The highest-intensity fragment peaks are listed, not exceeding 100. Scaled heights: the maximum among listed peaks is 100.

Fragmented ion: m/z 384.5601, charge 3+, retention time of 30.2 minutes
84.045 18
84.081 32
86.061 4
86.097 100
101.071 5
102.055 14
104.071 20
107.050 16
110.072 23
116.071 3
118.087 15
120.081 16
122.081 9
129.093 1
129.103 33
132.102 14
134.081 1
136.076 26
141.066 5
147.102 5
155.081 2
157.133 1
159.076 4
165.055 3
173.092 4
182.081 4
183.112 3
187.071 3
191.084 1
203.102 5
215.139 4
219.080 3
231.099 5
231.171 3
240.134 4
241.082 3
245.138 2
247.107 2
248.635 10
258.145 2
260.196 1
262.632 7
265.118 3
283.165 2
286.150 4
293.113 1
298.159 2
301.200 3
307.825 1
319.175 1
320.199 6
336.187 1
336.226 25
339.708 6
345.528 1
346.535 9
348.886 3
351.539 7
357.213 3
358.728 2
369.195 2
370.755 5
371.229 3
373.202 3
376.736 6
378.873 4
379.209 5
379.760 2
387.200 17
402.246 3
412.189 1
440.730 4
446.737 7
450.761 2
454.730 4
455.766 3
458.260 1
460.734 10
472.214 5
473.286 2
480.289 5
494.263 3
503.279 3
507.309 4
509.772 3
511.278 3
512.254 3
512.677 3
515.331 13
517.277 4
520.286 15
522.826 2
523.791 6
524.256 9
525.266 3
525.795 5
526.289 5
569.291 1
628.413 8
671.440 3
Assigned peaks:
84.045: imm E-H2O
86.097: imm L/I
101.071: imm Q
102.055: imm E
110.072: imm H
118.087: y1
262.632: b4++
286.150: b2
319.175: b5++
387.200: b3
402.246: y3
515.331: y4
524.256: b4
628.413: y5
Potential peptides:
* RETHILRQV 99%
Theoretical neutral mass: 1150.6571 Da; Error: +1.2 ppm; Cleavages seen: 6 of 8; Species: Homo sapiens; Residues the ladder does not order: R1-E2, R7-Q8

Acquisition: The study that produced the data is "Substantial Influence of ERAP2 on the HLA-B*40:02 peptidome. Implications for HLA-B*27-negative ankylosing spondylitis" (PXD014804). Origin (species): Homo sapiens. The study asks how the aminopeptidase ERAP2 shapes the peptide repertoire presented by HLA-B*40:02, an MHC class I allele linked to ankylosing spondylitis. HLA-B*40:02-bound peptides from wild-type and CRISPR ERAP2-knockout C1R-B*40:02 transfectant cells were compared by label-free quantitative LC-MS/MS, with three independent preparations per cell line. The sample: strain: HMy2.C1R transfected with HLA-B*40:02; material: B lymphoblastoid cells; extract: HLA class I-bound peptides (W6/32 immunoaffinity, acid elution). Note that the peptides were measured with no protease digestion. Acquisition: HCD on Q Exactive.